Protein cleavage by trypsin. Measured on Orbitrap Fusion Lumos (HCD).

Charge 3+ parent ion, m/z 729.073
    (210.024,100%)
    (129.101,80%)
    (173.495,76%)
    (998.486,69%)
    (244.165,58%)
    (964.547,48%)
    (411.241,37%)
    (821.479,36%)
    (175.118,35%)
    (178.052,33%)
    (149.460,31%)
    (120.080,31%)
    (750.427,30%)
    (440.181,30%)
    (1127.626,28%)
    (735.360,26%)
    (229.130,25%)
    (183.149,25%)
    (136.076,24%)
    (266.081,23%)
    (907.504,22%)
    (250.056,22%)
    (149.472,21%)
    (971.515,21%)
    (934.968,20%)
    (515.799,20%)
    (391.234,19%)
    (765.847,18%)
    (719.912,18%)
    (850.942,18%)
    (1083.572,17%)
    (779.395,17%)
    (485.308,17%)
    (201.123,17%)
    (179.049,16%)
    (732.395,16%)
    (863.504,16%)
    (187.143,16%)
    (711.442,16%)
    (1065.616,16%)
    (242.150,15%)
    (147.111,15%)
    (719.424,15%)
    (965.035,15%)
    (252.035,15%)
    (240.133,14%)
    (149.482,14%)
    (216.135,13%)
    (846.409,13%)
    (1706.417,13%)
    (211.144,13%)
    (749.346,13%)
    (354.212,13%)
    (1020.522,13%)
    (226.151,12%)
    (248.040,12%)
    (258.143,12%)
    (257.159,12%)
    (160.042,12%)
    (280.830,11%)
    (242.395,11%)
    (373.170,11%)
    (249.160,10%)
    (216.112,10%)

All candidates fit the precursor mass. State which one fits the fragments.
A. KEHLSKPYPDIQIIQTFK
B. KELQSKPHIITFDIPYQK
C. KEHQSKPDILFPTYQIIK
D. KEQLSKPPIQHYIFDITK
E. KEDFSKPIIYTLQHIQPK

Answer: E

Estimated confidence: 0.99
Ions assigned:
* 120.080 = imm F
* 129.101 = y1-H2O
* 136.076 = imm Y
* 147.111 = y1
* 240.133 = b2-H2O
* 244.165 = y2
* 258.143 = b2
* 354.212 = y3-H2O
* 373.170 = b3
* 485.308 = y4
* 735.360 = b6
* 750.427 = y6
* 850.942 = b14(2+)
* 863.504 = y7
* 907.504 = b15(2+)
* 964.547 = y8
* 971.515 = b16(2+)
* 1020.522 = y17-NH3(2+)
* 1127.626 = y9